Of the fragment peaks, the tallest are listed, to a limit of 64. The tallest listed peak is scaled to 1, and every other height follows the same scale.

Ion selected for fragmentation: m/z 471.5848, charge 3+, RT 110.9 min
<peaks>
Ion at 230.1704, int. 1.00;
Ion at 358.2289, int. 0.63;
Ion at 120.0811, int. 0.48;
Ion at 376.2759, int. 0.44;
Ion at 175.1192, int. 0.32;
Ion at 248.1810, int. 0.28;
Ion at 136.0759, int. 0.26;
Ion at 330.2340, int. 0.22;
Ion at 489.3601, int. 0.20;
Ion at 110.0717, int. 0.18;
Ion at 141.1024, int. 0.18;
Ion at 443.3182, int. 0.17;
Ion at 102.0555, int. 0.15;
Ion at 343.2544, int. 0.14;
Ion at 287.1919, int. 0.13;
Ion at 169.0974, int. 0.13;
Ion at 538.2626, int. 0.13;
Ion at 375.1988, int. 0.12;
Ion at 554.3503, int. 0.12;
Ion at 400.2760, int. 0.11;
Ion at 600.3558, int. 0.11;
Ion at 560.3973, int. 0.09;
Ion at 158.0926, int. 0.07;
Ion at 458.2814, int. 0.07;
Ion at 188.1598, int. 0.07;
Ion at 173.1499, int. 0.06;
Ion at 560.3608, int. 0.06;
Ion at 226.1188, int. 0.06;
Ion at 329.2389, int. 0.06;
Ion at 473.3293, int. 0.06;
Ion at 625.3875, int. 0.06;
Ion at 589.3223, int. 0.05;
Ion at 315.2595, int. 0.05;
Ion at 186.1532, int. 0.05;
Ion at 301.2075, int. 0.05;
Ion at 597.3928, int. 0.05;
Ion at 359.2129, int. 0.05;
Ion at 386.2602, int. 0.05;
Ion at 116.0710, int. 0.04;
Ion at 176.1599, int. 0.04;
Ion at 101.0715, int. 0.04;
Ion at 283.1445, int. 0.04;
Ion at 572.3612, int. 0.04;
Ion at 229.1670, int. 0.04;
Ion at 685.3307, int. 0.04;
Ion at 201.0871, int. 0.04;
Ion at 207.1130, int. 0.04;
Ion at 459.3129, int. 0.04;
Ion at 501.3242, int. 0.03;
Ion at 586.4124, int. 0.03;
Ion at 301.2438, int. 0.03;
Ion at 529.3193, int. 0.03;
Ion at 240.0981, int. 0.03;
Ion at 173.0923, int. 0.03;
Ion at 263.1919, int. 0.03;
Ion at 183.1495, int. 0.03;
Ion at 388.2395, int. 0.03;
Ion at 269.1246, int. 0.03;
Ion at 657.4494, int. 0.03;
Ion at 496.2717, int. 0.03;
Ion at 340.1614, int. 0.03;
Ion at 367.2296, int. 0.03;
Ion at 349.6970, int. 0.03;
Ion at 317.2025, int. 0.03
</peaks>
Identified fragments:
* 175.1192 = y1
* 375.1988 = y3
* 538.2626 = y4
* 685.3307 = y5
* 287.1919 = b1
* 358.2289 = b2
* 600.3558 = b4
* 158.0926 = y1-NH3
* 330.2340 = a2
* 443.3182 = a3
* 572.3612 = a4
* 101.0715 = imm. Q
* 102.0555 = imm. E
* 120.0811 = imm. F
* 136.0759 = imm. Y
* 230.1704 = intact tag
Best match: (tmt)-GAIEQFYAER
Estimated probability: 99%
Modified residues: a TMT 6/10/11-plex tag on the N-terminus
Precursor mass error: +1.9 ppm
Explained intensity: 53%
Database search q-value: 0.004
Source protein: Clathrin light chain (EMIHUDRAFT_445002, R1C8Y0)
Position in protein: 184-193
Neutral mass: 1411.733 Da
Residues whose order the peaks leave open: I3-E4, A8-E9

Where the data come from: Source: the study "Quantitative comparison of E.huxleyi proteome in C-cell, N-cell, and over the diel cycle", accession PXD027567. This sample is of Emiliania huxleyi origin. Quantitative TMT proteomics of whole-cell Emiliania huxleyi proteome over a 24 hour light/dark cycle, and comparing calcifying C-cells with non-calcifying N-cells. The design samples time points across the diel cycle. Digestion was done with trypsin. The measurements used Q Exactive HF as the mass spectrometer and HCD for fragmentation.